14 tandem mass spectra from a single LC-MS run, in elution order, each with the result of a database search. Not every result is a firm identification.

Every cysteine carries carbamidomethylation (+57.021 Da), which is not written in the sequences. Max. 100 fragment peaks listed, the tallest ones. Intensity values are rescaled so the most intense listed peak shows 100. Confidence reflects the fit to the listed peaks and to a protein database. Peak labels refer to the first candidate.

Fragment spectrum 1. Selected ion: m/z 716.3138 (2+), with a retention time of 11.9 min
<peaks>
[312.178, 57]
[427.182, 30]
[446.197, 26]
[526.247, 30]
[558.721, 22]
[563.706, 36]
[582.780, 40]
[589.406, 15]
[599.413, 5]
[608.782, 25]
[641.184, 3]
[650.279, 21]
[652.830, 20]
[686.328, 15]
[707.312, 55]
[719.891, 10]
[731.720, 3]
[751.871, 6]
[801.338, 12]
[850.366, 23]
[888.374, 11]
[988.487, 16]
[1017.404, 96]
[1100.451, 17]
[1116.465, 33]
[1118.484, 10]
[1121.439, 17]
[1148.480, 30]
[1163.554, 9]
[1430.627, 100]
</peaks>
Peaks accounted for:
y8 1017.404
y2 312.178
precursor-H2O^2 707.312
y9 1116.465
b5-H2O 526.247
y6 801.338
y7 888.374
Peptide: ESVVESNMEN[Deamidated]HR, 75%
Neutral mass: 1430.613 Da

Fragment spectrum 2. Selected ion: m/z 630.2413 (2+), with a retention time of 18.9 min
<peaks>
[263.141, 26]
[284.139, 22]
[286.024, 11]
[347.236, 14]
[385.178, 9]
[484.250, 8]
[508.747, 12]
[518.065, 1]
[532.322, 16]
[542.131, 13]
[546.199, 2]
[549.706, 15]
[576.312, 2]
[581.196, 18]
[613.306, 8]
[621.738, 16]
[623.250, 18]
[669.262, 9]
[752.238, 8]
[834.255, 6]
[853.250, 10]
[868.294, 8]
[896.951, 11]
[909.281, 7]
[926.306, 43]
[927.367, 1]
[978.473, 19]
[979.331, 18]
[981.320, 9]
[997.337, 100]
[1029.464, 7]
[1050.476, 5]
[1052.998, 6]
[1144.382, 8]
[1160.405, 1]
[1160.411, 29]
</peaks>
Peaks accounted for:
y9 997.337
b2 263.141
y9-H2O 979.331
y10 1160.405
Peptide: VYCDMNTENGG, 40%
Neutral mass: 1258.468 Da

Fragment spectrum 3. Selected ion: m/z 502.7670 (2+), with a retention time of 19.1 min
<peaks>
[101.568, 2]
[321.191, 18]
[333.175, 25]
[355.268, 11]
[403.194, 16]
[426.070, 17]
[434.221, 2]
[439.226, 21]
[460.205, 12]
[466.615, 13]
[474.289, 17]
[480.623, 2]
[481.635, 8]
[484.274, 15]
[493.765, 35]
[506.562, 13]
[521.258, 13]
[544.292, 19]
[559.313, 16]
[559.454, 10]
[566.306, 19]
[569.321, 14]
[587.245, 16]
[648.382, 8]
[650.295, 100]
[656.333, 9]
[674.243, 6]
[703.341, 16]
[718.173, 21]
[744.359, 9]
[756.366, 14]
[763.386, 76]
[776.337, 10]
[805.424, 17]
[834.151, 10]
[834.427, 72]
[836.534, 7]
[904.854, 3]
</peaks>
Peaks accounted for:
y6 650.295
y7 763.386
y8 834.427
precursor-H2O^2 493.765
b5 484.274
b8-NH3 756.366
y5 521.258
Peptide: VAAIQ[Deamidated]MTGGR, 55%
Neutral mass: 1003.519 Da

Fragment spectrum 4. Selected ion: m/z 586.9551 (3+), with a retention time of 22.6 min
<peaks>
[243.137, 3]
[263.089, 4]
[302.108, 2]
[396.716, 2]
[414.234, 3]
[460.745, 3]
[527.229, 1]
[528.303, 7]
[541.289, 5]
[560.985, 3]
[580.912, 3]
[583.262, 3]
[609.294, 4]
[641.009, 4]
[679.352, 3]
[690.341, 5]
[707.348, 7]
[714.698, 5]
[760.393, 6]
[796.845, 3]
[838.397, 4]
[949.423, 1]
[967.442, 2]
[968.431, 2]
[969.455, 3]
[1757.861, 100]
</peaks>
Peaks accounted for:
precursor 1757.861
y6 707.348
y6-NH3 690.341
b4 541.289
y7 838.397
y10^2 609.294
b7^2 460.745
b9-NH3^2 583.262
y8 967.442
y8-H2O 949.423
Peptide: RQQQHLEMMSSLNR picked at isotope +1, 90%
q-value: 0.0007
Protein's organism: Chlamydomonas reinhardtii
Neutral mass: 1757.843 Da (M+1 peak)

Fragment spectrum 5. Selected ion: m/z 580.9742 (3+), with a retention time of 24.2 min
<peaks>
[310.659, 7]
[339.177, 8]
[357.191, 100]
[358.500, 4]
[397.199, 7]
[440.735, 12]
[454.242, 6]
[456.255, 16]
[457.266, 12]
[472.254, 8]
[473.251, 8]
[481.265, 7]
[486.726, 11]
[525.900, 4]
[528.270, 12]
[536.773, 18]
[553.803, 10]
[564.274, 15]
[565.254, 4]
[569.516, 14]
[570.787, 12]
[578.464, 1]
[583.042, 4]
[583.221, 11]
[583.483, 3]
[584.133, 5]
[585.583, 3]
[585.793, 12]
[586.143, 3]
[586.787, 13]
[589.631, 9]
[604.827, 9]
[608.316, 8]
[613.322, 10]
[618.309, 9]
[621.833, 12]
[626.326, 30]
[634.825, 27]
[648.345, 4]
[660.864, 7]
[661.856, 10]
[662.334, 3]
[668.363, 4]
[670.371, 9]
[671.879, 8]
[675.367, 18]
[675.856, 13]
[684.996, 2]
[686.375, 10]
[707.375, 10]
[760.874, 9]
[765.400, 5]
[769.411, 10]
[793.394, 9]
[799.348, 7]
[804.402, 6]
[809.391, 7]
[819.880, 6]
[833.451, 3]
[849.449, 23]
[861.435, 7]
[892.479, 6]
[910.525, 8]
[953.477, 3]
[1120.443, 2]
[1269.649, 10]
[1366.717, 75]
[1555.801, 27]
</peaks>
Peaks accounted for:
y3-H2O 357.191
b12 1366.717
b11-H2O^2 626.326
y13 1555.801
y7 849.449
b9^2 528.270
b11 1269.649
y13-H2O^2 769.411
y6 686.375
b7 793.394
internal PREPQ 608.316
y4 472.254
b7^2 397.199
y4-H2O 454.242
b8 892.479
a7 765.400
y6-H2O 668.363
y14-H2O^2 833.451
Peptide: GQPREPQVYTLPP[Oxidation]SR, 15%; or GQPREPQVYTLP[Oxidation]PSR, 15%
Neutral mass: 1739.901 Da

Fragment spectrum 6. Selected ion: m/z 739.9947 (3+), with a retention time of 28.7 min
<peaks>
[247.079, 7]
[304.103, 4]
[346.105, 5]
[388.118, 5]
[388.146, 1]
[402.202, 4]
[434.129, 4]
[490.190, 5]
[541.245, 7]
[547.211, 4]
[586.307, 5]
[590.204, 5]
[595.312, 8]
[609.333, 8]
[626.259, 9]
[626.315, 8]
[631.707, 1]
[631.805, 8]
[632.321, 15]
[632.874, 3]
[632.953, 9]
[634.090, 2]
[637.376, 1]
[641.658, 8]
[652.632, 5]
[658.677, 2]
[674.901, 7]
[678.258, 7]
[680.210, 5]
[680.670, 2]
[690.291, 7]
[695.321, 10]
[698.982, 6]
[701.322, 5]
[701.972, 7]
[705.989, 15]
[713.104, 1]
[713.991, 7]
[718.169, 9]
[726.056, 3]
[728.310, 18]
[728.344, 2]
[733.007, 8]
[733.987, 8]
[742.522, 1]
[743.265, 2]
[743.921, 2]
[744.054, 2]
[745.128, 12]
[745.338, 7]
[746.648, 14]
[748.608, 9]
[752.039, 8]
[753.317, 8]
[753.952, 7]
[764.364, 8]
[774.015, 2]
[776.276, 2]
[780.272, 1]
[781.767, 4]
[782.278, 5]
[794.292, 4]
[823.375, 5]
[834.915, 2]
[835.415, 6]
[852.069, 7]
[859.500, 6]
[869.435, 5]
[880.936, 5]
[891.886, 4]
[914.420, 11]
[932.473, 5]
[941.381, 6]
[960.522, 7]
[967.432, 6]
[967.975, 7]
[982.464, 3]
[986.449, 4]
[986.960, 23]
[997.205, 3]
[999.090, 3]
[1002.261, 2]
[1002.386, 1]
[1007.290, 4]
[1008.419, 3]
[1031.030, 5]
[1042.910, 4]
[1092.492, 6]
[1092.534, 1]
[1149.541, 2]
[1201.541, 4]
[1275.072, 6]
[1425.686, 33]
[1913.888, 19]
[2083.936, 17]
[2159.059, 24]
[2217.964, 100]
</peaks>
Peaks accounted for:
precursor 2217.964
y12 1425.686
y15^2 914.420
y6 695.321
y11^2 631.805
precursor-H2O^3 733.987
y5-NH3 541.245
b2 247.079
y7 823.375
b6 680.210
y17^2 986.449
Peptide: DMGSCEIYPQTIQHNPN[Deamidated]GR, 45%; or DMGSCEIYPQTIQHN[Deamidated]PNGR, 10%
Neutral mass: 2216.962 Da

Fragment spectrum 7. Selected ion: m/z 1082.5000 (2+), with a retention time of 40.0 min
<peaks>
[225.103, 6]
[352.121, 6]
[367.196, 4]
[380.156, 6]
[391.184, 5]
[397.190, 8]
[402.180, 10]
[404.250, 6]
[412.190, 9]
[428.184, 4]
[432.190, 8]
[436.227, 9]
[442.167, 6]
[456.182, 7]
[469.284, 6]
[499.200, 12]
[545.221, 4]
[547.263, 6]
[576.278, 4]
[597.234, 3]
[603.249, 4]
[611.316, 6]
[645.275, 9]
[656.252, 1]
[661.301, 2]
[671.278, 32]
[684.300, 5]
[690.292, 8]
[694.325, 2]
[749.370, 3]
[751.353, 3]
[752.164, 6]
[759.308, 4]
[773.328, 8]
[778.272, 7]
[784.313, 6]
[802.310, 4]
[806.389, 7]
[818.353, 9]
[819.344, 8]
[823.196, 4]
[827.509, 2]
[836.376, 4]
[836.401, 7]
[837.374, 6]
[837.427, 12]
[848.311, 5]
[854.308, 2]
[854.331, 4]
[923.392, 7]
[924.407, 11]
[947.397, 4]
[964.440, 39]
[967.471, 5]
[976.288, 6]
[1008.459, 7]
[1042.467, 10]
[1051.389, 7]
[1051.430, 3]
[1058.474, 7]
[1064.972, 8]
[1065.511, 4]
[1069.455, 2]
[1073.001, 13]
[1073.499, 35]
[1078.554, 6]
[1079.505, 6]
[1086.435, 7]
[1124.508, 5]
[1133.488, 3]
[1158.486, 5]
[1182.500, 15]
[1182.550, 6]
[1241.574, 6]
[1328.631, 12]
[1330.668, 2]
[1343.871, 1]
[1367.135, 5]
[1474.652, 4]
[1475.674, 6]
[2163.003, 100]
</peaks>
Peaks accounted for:
precursor-H2O^2 1073.499
b7-H2O 671.278
b11-NH3 1182.500
y12 1328.631
b8-H2O 818.353
b8-NH3 819.344
y8 836.401
b9 923.392
y11 1241.574
y13 1475.674
y4 404.250
b8 836.376
y7 749.370
b10-NH3 1069.455
Peptide: FGGQGNQFSYIQ[Deamidated]SGCQSGIK, 25%
Neutral mass: 2162.985 Da

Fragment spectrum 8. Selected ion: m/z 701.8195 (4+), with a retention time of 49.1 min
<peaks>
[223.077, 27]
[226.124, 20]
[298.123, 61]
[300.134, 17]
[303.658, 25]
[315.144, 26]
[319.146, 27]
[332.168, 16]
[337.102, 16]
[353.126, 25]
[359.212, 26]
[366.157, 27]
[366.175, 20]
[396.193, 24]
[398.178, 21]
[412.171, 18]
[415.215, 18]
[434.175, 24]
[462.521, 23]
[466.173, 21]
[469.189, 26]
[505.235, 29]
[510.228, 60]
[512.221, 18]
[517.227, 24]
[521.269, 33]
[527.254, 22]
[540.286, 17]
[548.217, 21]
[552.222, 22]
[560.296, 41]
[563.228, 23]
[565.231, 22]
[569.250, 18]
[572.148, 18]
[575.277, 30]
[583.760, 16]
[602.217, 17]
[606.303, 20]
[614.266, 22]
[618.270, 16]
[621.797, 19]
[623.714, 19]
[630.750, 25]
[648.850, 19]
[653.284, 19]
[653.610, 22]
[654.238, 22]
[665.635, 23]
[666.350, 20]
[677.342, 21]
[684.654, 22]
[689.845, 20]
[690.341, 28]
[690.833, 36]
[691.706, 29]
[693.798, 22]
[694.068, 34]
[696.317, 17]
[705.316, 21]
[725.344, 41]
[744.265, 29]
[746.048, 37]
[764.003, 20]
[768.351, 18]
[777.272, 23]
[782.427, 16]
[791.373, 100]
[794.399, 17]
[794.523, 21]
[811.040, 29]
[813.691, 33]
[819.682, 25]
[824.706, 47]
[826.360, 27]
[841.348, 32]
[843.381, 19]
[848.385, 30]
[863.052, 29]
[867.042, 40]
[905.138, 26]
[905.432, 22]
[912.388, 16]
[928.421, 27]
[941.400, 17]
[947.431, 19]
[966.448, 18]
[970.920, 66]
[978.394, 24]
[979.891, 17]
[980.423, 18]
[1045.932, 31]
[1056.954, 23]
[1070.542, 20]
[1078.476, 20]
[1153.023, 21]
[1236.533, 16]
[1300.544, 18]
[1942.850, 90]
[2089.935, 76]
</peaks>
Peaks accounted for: -
Peptide: none found
Neutral mass: 2803.249 Da

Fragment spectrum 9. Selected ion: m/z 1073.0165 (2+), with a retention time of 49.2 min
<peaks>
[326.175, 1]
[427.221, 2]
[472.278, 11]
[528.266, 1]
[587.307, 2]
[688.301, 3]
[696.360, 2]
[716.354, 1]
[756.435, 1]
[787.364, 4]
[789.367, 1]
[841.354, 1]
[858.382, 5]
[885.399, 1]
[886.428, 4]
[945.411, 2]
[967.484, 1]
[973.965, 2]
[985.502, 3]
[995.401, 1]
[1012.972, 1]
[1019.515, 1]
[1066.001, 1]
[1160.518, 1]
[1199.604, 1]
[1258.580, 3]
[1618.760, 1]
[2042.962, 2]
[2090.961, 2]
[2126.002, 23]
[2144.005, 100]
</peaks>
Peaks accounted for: -
Peptide: QNAEVRSM[Oxidation]QDVVEDYKSK picked at isotope +3, 35%
Neutral mass: 2144.018 Da (M+3 peak)

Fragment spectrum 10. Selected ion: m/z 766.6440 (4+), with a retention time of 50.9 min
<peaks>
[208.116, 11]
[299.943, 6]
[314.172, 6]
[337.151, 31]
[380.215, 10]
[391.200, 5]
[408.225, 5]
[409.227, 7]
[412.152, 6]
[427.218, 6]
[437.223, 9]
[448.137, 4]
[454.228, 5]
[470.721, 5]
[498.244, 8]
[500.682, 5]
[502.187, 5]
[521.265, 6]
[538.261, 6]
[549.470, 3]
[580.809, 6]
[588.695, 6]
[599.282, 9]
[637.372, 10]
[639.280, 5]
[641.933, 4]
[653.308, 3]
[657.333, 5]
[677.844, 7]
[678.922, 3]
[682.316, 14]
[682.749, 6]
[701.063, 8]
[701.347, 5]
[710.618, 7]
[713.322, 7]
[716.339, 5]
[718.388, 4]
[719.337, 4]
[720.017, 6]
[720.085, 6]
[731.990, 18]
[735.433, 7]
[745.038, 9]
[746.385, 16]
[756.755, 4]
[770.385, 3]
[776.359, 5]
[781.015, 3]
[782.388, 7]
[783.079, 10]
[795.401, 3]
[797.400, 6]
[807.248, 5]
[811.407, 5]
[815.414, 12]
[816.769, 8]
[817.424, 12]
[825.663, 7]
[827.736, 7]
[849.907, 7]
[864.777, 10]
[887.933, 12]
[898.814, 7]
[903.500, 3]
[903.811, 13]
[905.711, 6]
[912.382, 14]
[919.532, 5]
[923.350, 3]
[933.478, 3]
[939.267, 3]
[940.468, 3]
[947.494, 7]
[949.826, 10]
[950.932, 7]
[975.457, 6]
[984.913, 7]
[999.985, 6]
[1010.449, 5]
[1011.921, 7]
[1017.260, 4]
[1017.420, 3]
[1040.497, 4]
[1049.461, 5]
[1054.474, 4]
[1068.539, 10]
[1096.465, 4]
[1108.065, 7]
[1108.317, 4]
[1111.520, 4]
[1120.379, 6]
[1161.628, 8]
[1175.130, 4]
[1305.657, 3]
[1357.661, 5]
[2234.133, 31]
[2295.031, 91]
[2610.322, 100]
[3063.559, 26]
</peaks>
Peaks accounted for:
y22 2610.322
b3-H2O 337.151
precursor 3063.559
y23^3 903.811
b21^3 815.414
b15^2 887.933
y18^2 1068.539
y19^3 745.038
b5-H2O 599.282
y10 1161.628
y19-H2O^2 1108.065
b17-H2O^2 999.985
y8 919.532
b4 454.228
internal QVY 391.200
y22^2 1305.657
Peptide: EPQVYTLPPSREEM[Oxidation]TKNQVSLTCLVK, 30%; or EPQVYTLPP[Oxidation]SREEMTKNQVSLTCLVK, 10%
Neutral mass: 3062.547 Da

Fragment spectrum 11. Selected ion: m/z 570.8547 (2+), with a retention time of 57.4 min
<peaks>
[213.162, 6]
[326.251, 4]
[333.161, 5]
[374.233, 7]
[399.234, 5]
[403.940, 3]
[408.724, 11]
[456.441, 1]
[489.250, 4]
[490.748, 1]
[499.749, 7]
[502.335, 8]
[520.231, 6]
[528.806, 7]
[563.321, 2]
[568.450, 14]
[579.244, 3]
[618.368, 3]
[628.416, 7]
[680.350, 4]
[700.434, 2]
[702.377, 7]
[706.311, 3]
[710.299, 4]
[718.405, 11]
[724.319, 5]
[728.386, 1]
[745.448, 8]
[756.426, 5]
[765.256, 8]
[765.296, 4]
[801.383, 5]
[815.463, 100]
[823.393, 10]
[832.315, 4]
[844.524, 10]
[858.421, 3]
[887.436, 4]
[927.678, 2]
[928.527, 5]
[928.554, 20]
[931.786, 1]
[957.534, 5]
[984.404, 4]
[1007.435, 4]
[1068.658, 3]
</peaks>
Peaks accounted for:
y7 815.463
y8 928.554
y6 718.405
y4 502.335
b2 213.162
y7-H2O^2 399.234
Peptide: LVLPTN[Deamidated]TLIR, 65%
Neutral mass: 1139.695 Da

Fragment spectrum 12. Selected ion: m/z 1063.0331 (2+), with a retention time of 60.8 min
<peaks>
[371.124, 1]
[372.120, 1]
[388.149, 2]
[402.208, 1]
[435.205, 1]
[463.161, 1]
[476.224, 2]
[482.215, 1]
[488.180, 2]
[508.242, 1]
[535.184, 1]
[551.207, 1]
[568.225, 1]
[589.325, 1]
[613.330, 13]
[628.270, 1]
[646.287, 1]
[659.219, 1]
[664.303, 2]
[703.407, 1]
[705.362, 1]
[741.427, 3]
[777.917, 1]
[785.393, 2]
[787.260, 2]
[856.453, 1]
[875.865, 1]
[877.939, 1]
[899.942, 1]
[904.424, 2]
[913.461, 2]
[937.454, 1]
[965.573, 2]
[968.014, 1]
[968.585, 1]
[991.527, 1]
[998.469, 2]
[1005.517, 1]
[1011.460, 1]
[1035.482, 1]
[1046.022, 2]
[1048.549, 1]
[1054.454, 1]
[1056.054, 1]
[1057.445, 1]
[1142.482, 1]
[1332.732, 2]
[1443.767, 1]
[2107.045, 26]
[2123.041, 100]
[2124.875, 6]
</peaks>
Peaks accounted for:
b8 913.461
y5 589.325
Peptide: GLRERM[Oxidation]GPSYCLPPTFPK picked at isotope +3, 50%; or GLRERMGP[Oxidation]SYCLPPTFPK picked at isotope +3, 5%
Neutral mass: 2124.052 Da (M+3 peak)

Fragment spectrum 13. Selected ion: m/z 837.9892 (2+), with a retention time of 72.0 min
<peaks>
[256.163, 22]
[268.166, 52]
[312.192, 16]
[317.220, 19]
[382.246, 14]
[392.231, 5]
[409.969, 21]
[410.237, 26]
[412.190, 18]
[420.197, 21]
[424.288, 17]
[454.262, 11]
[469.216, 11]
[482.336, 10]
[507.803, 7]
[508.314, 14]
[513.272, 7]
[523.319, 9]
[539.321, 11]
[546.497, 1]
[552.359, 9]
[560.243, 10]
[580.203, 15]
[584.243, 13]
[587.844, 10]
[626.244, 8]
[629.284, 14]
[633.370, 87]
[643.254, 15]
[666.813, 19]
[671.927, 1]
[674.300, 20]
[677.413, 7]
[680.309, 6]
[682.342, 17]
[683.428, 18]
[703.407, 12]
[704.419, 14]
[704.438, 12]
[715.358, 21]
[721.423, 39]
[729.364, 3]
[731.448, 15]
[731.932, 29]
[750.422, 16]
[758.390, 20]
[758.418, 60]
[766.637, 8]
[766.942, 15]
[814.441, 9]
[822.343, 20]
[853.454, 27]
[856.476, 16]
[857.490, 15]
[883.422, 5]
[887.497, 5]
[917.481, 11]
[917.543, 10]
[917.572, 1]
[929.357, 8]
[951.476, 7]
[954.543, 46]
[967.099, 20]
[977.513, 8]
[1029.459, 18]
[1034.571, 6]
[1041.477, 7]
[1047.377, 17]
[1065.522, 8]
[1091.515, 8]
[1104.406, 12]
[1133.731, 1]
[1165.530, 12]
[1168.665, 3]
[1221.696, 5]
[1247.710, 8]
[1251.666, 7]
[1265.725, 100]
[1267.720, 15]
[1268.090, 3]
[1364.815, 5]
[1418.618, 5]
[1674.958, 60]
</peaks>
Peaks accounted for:
y12 1265.725
y12^2 633.370
y7 758.418
precursor 1674.958
internal APV 268.166
y9 954.543
b8 721.423
b5 410.237
y3 317.220
internal PTL 312.192
y15^2 766.942
y8 857.490
a5 382.246
internal PVPTL 508.314
b8-H2O 703.407
b10 917.543
y12-H2O 1247.710
b5-H2O 392.231
y13 1364.815
y11 1168.665
Peptide: AAAPVPTLPVPSWALGK, 99%
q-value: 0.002
Neutral mass: 1673.964 Da

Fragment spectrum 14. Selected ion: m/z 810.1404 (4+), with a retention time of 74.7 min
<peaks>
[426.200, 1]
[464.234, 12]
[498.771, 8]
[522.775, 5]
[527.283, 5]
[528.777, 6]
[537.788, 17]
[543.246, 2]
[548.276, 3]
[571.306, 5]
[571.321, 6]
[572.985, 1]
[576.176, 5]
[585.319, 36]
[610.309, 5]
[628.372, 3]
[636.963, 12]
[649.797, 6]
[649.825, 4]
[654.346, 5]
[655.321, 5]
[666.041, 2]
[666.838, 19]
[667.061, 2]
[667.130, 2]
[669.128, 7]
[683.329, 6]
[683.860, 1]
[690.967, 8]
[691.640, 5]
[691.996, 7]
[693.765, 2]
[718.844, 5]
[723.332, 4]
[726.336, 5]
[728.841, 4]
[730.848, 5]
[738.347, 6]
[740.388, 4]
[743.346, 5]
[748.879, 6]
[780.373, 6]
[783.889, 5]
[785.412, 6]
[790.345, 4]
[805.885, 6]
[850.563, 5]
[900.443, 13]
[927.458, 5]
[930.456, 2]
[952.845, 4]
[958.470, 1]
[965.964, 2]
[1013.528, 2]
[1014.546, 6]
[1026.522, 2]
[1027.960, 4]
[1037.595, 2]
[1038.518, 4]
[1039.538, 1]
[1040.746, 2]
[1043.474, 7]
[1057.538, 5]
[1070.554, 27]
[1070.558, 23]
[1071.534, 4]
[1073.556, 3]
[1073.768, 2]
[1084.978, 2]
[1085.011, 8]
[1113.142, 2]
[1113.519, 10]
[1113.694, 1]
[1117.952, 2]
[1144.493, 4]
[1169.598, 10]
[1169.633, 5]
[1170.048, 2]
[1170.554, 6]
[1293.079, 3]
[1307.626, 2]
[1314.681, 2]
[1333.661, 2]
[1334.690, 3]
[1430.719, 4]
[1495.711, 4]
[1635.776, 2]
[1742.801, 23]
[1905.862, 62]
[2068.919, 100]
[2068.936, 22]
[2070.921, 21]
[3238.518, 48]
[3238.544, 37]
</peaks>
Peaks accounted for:
b18 2068.936
b8 900.443
y9^2 464.234
y11 1169.598
precursor-NH3^4 805.885
b7 785.412
b10^2 528.777
y9 927.458
b10-H2O 1038.518
y12^2 649.825
b27^2 1495.711
y6-H2O 548.276
Peptide: ISRVEAEDVGVYYCANLQ[Deamidated]ELPYTFGGGTK, 25%; or ISRVEAEDVGVYYCAN[Deamidated]LQELPYTFGGGTK, 25%; or ISRVEAEDVGVYYCANLQELPYTFGGGTK picked at isotope +1, 10%
Neutral mass: 3236.532 Da

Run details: Digestion enzyme: trypsin. Acquisition was done on Q Exactive.